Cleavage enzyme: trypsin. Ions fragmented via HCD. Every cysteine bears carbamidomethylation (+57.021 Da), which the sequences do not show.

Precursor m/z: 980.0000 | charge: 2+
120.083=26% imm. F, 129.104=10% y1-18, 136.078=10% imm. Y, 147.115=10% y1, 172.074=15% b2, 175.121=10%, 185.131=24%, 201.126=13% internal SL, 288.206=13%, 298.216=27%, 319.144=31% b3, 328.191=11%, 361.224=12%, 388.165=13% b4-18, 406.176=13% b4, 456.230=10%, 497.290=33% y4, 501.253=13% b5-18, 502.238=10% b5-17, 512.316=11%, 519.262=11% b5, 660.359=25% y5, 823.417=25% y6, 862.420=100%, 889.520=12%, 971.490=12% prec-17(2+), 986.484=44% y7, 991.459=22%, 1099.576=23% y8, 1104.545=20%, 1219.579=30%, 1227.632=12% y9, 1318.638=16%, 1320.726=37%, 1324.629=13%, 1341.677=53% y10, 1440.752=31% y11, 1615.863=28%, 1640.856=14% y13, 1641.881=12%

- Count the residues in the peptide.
  Residue count: 16.

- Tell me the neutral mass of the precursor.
  Neutral mass: 1957.985 Da; formula: (m/z − 1.00728) × 2.

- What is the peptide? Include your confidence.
  NGFSLVNQIYYYHNVK
Reliability: 99%